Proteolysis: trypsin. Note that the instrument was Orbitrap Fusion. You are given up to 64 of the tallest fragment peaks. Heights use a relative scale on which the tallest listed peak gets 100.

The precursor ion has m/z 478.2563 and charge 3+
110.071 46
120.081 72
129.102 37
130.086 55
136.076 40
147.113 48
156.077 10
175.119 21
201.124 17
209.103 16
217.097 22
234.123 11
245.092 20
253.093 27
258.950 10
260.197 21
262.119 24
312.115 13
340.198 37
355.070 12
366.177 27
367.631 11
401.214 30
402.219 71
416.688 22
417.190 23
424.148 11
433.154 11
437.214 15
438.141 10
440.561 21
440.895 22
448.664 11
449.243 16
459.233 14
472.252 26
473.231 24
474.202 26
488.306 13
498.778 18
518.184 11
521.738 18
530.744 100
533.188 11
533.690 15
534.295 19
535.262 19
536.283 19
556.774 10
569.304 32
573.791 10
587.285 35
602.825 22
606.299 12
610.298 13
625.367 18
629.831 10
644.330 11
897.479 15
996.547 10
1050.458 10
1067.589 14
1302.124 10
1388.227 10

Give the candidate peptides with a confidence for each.
LDHAVGNTHDLIK, confident, 99%

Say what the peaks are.
- b10(2+), 530.744
- y11(3+), 402.219
- y1-NH3, 130.086
- y1, 147.113
- imm(H), 110.071
- y1-H2O, 129.102
- b11(2+), 587.285
- b3, 366.177
- internal DH, 253.093
- p-H2O(3+), 472.252
- b9(2+), 473.231
- y11(2+), 602.825
- y12(3+)+i, 440.895
- y2, 260.197
- y12(3+), 440.561
- y10(2+), 534.295
- b5, 536.283
- y9(2+), 498.778
- y5, 625.367
- b10-H2O(2+), 521.738
- a2, 201.124
- internal HA, 209.103
- y8(2+), 449.243
- y8, 897.479
- b4, 437.214
- y10, 1067.589
- y4, 488.306
- y9, 996.547